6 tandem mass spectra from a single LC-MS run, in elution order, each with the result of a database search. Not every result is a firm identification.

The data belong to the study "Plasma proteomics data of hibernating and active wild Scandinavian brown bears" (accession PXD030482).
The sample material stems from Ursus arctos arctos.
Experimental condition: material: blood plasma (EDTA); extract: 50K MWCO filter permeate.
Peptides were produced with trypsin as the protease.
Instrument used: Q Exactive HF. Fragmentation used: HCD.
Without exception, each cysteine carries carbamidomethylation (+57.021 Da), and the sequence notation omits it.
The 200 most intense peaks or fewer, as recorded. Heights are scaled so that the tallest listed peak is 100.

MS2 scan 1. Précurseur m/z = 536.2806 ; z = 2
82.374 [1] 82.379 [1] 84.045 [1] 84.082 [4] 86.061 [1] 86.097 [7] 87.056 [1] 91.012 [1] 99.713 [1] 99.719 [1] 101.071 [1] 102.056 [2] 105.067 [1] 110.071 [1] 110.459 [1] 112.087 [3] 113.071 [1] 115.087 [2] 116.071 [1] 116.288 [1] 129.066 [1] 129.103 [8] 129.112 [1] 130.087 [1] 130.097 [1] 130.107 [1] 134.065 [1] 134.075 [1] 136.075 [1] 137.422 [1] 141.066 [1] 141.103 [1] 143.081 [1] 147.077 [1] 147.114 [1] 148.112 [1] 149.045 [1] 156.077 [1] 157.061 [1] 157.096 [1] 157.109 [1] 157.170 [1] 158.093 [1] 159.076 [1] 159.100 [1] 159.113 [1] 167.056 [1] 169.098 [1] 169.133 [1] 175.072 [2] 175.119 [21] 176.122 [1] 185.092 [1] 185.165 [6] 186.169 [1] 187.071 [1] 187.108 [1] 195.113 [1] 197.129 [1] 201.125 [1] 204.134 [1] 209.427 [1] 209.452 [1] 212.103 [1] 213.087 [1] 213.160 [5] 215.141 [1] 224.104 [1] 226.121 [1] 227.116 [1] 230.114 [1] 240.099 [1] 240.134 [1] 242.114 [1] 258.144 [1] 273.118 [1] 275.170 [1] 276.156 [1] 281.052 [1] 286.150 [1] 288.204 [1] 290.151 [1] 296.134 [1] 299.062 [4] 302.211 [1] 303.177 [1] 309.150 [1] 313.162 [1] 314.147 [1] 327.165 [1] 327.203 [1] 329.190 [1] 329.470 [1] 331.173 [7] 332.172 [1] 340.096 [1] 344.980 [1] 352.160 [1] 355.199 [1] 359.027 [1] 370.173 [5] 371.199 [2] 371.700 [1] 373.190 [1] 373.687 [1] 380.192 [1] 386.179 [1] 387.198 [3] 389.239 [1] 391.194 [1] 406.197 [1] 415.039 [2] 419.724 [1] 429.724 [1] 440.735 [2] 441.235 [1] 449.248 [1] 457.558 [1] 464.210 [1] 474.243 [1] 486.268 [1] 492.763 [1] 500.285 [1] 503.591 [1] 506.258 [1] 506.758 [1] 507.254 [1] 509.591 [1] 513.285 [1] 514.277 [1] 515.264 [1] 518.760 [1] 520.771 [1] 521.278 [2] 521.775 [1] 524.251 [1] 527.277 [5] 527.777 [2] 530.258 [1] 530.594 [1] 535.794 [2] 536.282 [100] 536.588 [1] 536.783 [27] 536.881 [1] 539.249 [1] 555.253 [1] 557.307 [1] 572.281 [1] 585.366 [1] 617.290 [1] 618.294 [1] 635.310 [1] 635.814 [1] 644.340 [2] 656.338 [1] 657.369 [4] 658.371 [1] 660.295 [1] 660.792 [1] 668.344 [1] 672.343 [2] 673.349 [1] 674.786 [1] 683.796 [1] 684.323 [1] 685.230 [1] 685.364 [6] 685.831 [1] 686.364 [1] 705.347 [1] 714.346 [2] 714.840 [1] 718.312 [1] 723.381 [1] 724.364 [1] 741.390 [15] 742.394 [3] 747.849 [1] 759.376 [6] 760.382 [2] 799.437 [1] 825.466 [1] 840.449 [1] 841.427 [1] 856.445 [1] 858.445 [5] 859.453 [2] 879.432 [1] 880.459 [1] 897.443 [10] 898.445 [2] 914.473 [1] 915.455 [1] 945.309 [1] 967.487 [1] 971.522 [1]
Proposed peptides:
* SSRPSGIPDR (prob. 0.99)
Calculated mass: 1070.5469 Da; Stretches of unproven order: none
Peak identities: 175.119 [y1] | 290.151 [y2] | 387.198 [y3] | 500.285 [y4] | 557.307 [y5] | 644.340 [y6] | 741.390 [y7] | 371.199 [y7^2] | 449.248 [y8^2] | 492.763 [y9^2] | 175.072 [b2] | 331.173 [b3] | 515.264 [b5] | 572.281 [b6] | 685.364 [b7] | 897.443 [b9] | 157.109 [y1-H2O] | 158.093 [y1-NH3] | 273.118 [y2-NH3] | 370.173 [y3-NH3] | 723.381 [y7-H2O] | 724.364 [y7-NH3] | 880.459 [y8-NH3] | 440.735 [y8-NH3^2] | 967.487 [y9-NH3] | 157.061 [b2-H2O] | 313.162 [b3-H2O] | 314.147 [b3-NH3] | 555.253 [b6-NH3] | 668.344 [b7-NH3] | 879.432 [b9-H2O] | 147.077 [a2] | 303.177 [a3] | 657.369 [a7] | 527.277 [precursor-H2O^2] | 536.282 [precursor^2] | 157.096 [internal PS-CO] | 185.092 [internal PS] | 213.087 [internal PD] | 224.104 [internal PSG-H2O] | 240.134 [internal SGI-H2O] | 242.114 [internal PSG] | 258.144 [internal SGI] | 355.199 [internal PSGI] | 86.097 [immonium L/I] | 112.087 [immonium R-NH3] | 129.112 [immonium R] | 176.122 [y1 iso1] | 371.700 [y7^2 iso1] | 441.235 [y8-NH3^2 iso1] | 527.777 [precursor-H2O^2 iso1] | 536.783 [precursor^2 iso1] | 658.371 [a7 iso1] | 686.364 [b7 iso1] | 742.394 [y7 iso1] | 898.445 [b9 iso1]

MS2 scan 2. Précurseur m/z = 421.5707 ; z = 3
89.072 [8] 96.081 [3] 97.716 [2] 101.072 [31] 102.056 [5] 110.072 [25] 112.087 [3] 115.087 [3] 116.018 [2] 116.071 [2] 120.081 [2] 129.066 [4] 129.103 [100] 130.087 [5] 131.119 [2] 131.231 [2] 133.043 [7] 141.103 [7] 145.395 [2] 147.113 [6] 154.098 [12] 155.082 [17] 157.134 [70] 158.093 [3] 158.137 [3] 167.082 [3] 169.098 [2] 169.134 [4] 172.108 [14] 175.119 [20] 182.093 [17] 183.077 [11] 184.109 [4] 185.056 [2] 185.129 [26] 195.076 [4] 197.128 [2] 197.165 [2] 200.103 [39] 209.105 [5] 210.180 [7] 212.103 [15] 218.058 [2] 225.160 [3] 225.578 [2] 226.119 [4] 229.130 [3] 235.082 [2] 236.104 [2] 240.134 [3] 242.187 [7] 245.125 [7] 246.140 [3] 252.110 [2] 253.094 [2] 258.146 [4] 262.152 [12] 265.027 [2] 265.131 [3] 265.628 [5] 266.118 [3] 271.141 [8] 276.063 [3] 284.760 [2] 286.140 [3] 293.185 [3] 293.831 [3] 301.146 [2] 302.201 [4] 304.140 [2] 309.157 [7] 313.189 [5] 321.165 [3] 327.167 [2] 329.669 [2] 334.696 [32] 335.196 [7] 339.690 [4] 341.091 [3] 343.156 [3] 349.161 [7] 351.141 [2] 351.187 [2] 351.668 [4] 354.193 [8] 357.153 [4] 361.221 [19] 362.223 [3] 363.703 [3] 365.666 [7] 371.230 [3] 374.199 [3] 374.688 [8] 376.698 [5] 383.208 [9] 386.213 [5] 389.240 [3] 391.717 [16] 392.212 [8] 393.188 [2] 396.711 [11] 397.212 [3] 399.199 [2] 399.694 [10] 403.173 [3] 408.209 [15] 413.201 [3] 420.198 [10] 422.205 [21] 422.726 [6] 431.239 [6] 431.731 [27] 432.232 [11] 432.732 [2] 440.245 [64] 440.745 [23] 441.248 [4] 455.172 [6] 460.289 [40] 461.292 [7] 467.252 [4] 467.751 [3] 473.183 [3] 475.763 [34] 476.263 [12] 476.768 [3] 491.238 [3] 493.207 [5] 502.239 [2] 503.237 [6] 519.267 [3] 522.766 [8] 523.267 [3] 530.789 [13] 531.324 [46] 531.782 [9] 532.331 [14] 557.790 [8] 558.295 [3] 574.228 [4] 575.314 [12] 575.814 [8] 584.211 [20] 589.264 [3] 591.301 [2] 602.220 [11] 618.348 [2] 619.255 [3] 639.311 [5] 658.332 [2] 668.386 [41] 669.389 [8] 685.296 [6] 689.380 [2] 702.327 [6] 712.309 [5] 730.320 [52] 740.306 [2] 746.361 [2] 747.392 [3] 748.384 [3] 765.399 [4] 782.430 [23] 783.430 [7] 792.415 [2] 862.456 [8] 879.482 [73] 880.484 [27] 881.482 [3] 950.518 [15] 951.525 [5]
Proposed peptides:
* LAQAPNHAVVSR (prob. 0.99)
Calculated mass: 1261.6891 Da; Stretches of unproven order: none
Peak identities: 175.119 [y1] | 262.152 [y2] | 361.221 [y3] | 460.289 [y4] | 531.324 [y5] | 668.386 [y6] | 334.696 [y6^2] | 782.430 [y7] | 391.717 [y7^2] | 879.482 [y8] | 440.245 [y8^2] | 950.518 [y9] | 475.763 [y9^2] | 575.314 [y11^2] | 185.129 [b2] | 313.189 [b3] | 158.093 [y1-NH3] | 245.125 [y2-NH3] | 172.108 [y3-H2O^2] | 765.399 [y7-NH3] | 383.208 [y7-NH3^2] | 862.456 [y8-NH3] | 431.239 [y8-H2O^2] | 431.731 [y8-NH3^2] | 467.252 [y9-NH3^2] | 530.789 [y10-H2O^2] | 157.134 [a2] | 141.103 [internal AP-CO] | 169.098 [internal AP] | 184.109 [internal PN-CO] | 200.103 [internal AQ] | 209.105 [internal HA] | 212.103 [internal PN] | 252.110 [internal NH] | 271.141 [internal AQA] | 349.161 [internal PNH] | 420.198 [internal APNH] | 519.267 [internal PNHAV] | 101.072 [immonium Q] | 110.072 [immonium H] | 112.087 [immonium R-NH3] | 158.137 [a2 iso1] | 335.196 [y6^2 iso1] | 362.223 [y3 iso1] | 432.232 [y8-NH3^2 iso1] | 432.732 [y8-NH3^2 iso2] | 440.745 [y8^2 iso1] | 441.248 [y8^2 iso2] | 461.292 [y4 iso1] | 467.751 [y9-NH3^2 iso1] | 476.263 [y9^2 iso1] | 476.768 [y9^2 iso2] | 532.331 [y5 iso1] | 575.814 [y11^2 iso1] | 669.389 [y6 iso1] | 783.430 [y7 iso1] | 880.484 [y8 iso1] | 881.482 [y8 iso2] | 951.525 [y9 iso1]

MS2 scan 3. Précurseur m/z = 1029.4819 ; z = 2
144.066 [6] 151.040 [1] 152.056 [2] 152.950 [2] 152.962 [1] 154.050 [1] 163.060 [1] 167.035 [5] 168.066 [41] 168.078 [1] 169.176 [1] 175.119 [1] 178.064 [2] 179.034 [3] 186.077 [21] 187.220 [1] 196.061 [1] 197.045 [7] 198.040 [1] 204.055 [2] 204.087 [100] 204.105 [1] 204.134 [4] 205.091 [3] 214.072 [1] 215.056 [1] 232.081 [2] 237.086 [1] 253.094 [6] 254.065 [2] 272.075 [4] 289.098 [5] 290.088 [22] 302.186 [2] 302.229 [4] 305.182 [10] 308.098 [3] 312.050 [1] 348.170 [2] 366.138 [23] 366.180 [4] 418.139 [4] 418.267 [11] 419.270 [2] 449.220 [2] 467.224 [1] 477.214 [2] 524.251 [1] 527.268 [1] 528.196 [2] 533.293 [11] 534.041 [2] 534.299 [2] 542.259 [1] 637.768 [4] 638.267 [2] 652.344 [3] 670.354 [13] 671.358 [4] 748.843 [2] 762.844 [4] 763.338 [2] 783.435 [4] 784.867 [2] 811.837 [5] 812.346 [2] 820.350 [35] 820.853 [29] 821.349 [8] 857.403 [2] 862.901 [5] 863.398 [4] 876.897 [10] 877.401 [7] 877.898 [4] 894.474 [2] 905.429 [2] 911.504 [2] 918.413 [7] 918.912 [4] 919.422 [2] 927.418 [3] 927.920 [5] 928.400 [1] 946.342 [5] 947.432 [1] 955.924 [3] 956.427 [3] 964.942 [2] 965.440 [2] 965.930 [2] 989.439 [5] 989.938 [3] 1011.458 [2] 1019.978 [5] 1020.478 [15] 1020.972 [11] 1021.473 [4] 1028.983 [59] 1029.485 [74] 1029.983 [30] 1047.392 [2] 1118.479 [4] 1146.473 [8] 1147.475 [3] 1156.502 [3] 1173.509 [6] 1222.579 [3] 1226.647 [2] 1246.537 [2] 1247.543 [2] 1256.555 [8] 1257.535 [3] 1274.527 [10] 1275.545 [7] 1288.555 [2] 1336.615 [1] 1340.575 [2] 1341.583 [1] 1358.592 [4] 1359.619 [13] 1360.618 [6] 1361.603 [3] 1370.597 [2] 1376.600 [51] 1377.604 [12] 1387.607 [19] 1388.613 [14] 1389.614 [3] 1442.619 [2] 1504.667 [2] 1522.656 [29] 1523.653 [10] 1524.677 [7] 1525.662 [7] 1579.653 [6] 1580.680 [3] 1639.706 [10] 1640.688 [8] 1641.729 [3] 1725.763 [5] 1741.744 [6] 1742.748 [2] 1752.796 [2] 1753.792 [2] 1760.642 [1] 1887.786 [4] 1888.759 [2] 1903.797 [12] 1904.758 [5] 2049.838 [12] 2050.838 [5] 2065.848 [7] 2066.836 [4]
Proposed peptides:
* CQEPCRDTVQIHDITGK as its M+1 isotope (prob. 0.99)
Calculated mass: 2055.9466 Da; Stretches of unproven order: C1-Q2, P4-R6
Peak identities: 204.134 [y2] | 305.182 [y3] | 418.267 [y4] | 533.293 [y5] | 670.354 [y6] | 783.435 [y7] | 911.504 [y8] | 1226.647 [y11] | 289.098 [b2] | 418.139 [b3] | 946.342 [b7] | 1047.392 [b8] | 1146.473 [b9] | 1274.527 [b10] | 637.768 [b10^2] | 1387.607 [b11] | 1524.677 [b12] | 762.844 [b12^2] | 1639.706 [b13] | 820.350 [b13^2] | 1752.796 [b14] | 876.897 [b14^2] | 927.418 [b15^2] | 955.924 [b16^2] | 652.344 [y6-H2O] | 894.474 [y8-NH3] | 272.075 [b2-NH3] | 1370.597 [b11-NH3] | 811.837 [b13-NH3^2] | 918.413 [b15-H2O^2] | 947.432 [b16-NH3^2] | 1118.479 [a9] | 1246.537 [a10] | 1359.619 [a11] | 1019.978 [precursor-H2O^2] | 1020.478 [precursor-NH3^2] | 1028.983 [precursor^2] | 366.180 [internal IHD] | 467.224 [internal HDIT] | 419.270 [y4 iso1] | 534.299 [y5 iso1] | 638.267 [b10^2 iso1] | 671.358 [y6 iso1] | 820.853 [b13^2 iso1] | 821.349 [b13^2 iso2] | 877.401 [b14^2 iso1] | 877.898 [b14^2 iso2] | 918.912 [b15-H2O^2 iso1] | 919.422 [b15-H2O^2 iso2] | 927.920 [b15^2 iso1] | 956.427 [b16^2 iso1] | 1020.972 [precursor-NH3^2 iso1] | 1021.473 [precursor-NH3^2 iso2] | 1029.485 [precursor^2 iso1] | 1029.983 [precursor^2 iso2] | 1147.475 [b9 iso1] | 1247.543 [a10 iso1] | 1360.618 [a11 iso1] | 1388.613 [b11 iso1] | 1389.614 [b11 iso2] | 1753.792 [b14 iso1]

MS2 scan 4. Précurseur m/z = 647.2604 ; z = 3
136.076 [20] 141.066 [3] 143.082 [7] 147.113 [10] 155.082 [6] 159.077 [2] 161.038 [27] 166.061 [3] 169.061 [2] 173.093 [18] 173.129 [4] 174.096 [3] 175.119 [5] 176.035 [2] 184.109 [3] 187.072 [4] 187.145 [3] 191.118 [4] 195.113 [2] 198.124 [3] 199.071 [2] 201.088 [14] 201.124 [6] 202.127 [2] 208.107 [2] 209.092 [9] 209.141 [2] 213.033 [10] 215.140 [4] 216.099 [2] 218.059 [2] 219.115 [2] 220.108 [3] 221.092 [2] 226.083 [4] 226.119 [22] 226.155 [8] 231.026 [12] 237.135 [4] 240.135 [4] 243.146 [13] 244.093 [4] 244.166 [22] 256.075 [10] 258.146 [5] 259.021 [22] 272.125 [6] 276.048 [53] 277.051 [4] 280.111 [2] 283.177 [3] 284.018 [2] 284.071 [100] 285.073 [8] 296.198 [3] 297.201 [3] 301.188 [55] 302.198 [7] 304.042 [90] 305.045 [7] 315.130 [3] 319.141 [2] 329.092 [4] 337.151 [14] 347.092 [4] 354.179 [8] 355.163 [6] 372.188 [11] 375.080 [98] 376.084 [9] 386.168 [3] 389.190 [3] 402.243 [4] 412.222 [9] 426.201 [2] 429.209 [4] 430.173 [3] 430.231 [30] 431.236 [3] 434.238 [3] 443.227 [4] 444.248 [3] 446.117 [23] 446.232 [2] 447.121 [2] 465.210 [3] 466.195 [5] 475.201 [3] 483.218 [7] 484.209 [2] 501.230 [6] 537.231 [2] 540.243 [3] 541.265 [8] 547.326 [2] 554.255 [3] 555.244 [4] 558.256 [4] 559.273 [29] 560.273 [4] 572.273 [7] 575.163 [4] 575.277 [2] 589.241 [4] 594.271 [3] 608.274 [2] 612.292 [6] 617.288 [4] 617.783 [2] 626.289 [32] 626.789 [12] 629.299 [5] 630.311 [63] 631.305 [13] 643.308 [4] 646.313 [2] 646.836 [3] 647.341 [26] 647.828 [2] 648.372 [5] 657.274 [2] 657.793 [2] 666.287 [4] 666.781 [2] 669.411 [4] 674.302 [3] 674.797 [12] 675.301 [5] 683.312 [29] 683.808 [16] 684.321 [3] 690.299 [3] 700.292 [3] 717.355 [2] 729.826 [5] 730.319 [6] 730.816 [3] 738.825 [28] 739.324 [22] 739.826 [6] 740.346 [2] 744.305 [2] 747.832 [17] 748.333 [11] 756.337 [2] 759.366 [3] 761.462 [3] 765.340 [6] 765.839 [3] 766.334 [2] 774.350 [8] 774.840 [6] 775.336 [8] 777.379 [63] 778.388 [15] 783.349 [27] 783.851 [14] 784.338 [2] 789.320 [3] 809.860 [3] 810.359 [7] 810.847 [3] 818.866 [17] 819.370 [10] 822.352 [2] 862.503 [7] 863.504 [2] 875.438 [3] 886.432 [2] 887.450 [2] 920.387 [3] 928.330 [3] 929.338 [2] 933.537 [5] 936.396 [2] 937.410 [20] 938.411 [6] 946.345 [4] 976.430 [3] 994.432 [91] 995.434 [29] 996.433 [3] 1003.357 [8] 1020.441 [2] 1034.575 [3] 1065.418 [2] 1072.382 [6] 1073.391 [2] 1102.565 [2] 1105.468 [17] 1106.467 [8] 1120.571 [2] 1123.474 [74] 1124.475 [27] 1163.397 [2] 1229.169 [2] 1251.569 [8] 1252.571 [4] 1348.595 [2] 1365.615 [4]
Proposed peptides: no confident match

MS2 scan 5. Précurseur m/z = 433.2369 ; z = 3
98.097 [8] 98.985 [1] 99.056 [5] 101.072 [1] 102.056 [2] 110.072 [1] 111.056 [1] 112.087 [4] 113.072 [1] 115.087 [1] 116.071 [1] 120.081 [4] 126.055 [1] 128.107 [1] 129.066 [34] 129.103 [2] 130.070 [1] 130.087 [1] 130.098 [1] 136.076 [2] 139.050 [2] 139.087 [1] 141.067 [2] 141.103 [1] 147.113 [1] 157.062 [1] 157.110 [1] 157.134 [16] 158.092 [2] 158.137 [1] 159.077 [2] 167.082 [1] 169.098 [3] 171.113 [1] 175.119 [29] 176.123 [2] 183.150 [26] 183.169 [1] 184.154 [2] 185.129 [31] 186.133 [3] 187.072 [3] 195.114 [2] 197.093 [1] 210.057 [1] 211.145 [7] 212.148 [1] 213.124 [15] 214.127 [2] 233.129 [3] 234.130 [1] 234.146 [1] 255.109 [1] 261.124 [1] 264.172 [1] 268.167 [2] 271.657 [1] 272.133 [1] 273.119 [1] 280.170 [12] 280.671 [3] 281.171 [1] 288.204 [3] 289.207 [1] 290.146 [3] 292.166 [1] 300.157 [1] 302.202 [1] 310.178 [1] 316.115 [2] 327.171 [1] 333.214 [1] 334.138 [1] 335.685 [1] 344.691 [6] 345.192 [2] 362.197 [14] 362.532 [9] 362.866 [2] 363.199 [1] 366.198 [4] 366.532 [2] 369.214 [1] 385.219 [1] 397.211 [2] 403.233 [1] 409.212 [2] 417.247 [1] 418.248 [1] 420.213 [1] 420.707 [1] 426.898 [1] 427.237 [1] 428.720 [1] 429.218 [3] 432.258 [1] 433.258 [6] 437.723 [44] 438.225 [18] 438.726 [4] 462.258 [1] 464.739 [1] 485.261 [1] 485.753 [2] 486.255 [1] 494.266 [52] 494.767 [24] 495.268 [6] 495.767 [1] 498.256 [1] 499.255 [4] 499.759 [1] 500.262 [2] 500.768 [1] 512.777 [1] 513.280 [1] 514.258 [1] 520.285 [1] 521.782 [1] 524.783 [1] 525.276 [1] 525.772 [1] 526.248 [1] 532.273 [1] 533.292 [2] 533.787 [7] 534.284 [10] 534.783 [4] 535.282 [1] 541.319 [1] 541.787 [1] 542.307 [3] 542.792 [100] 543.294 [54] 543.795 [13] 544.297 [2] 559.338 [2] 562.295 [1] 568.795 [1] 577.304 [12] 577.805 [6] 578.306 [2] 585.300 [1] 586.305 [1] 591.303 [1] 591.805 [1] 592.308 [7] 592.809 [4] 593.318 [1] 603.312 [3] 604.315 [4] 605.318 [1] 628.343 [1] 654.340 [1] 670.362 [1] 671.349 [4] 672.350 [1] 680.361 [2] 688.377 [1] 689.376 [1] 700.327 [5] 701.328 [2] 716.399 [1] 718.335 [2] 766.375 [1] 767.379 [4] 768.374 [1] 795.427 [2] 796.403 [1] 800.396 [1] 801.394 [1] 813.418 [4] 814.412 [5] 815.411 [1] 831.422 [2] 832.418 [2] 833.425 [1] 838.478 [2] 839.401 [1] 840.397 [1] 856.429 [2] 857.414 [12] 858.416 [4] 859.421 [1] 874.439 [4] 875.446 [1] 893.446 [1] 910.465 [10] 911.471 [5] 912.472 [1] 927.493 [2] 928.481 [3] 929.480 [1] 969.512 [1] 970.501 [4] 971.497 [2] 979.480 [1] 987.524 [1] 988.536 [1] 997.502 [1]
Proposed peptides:
* TKPLM[+15.9949]TEFSVK as its M+1 isotope (prob. 0.45)
Peak identities: 147.113 [y1] | 333.214 [y3] | 857.414 [y7] | 429.218 [y7^2] | 970.501 [y8] | 485.753 [y8^2] | 534.284 [y9^2] | 688.377 [b6] | 344.691 [b6^2] | 409.212 [b7^2] | 129.103 [y1-H2O] | 130.087 [y1-NH3] | 592.308 [y5-NH3] | 839.401 [y7-H2O] | 840.397 [y7-NH3] | 397.211 [y7-CH4SO^2] | 525.276 [y9-H2O^2] | 213.124 [b2-NH3] | 310.178 [b3-NH3] | 670.362 [b6-H2O] | 671.349 [b6-NH3] | 335.685 [b6-H2O^2] | 800.396 [b7-NH3] | 987.524 [b9-CH4SO] | 426.898 [precursor-H2O^3] | 102.056 [immonium E] | 120.081 [immonium F] | 214.127 [b2-NH3 iso1] | 345.192 [b6^2 iso1] | 486.255 [y8^2 iso1] | 534.783 [y9^2 iso1] | 535.282 [y9^2 iso2] | 672.350 [b6-NH3 iso1] | 689.376 [b6 iso1] | 801.394 [b7-NH3 iso1] | 858.416 [y7 iso1] | 859.421 [y7 iso2] | 971.497 [y8 iso1] | 988.536 [b9-CH4SO iso1]

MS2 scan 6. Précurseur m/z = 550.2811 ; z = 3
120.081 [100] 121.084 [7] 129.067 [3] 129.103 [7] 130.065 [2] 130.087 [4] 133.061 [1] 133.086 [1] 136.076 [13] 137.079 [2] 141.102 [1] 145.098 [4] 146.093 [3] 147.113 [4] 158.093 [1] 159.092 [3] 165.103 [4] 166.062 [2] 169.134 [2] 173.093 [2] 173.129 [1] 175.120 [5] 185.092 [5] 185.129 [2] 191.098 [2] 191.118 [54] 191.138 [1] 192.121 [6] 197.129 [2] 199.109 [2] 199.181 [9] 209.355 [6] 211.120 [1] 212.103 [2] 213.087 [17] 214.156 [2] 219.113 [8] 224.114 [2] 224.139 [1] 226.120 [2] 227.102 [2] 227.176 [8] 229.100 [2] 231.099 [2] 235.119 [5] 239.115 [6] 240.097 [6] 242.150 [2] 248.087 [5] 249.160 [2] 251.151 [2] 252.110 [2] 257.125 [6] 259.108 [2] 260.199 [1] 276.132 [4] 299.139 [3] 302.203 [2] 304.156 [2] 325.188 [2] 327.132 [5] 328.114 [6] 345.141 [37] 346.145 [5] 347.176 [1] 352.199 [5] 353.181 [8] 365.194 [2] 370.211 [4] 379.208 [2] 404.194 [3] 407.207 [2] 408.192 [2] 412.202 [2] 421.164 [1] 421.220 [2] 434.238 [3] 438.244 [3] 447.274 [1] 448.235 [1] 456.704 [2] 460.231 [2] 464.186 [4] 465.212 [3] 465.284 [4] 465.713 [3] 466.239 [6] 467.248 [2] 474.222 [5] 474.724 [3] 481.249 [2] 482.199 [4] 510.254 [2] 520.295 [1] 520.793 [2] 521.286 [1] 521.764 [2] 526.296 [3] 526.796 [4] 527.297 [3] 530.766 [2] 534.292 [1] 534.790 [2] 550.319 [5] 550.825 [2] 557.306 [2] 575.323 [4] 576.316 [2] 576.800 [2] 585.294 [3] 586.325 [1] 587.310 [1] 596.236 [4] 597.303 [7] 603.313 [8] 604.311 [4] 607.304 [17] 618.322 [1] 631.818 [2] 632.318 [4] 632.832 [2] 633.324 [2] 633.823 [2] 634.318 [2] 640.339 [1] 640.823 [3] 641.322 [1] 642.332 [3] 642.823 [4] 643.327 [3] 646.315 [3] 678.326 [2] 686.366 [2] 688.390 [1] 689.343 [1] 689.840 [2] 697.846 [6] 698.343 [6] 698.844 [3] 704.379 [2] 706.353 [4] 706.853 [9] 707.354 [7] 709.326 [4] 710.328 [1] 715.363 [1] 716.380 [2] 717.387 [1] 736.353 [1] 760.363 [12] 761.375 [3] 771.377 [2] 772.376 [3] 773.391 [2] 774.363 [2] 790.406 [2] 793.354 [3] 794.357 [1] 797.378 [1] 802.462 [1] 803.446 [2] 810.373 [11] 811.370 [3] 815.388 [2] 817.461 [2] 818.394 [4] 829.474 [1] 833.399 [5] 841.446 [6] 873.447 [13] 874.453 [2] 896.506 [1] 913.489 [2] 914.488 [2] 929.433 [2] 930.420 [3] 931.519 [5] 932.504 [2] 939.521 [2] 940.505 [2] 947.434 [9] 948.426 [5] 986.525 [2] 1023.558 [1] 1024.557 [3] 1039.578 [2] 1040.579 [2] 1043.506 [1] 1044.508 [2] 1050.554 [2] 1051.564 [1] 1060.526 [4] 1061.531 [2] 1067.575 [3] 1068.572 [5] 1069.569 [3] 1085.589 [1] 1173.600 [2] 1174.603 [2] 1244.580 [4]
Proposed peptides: no peptide assigned